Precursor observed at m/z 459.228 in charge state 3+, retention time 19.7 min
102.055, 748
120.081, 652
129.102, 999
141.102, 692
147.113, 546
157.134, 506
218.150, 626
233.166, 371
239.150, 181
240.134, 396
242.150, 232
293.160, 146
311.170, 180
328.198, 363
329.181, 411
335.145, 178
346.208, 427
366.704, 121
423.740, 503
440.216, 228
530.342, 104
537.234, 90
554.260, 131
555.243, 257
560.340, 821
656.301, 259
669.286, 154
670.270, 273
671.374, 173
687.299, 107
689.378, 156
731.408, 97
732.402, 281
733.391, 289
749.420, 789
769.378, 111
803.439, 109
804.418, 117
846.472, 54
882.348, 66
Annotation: y1+ +K = 147.113, y2+ +A = 218.150, y3+ +Q = 346.208, y5+ +TL = 560.340, y6+ +E = 689.378, y7+ +D = 804.418, b3+ +QKA = 328.198, b6+ +EDD = 687.299, y1-H2O+ = 129.102, y3-NH3+ = 329.181, y6-H2O+ = 671.374, b2-H2O+ = 239.150, b2-NH3+ = 240.134, b2-H2O++ = 120.081, b3-NH3+ = 311.170, b4-NH3+ = 440.216, b5-H2O+ = 554.260, b5-NH3+ = 555.243, b6-H2O+ = 669.286, b6-NH3+ = 670.270, b6-H2O++ = 335.145, internal LQ = 242.150, immonium E = 102.055
Leading candidate: QKAEDDETLQAK
Certainty: 0.99
Other candidates: n/a
PTMs: none | Matched intensity: 65% | Bonds covered: 7 of 11 | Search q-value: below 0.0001 | Protein match: Treacle protein (Tcof1, O08784) | Species: Mus musculus | Neutral mass: 1374.662 Da | Residues whose order the peaks leave open: Q1-A3, E4-D5, T8-L9

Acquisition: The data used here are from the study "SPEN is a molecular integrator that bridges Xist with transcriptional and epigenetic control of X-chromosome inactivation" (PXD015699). Source species: Mus musculus. The sample: material: nuclear extract; extract: GFP-trap immunoprecipitate. enzyme=trypsin. MS2 spectra: HCD, acquired on Q Exactive HF-X.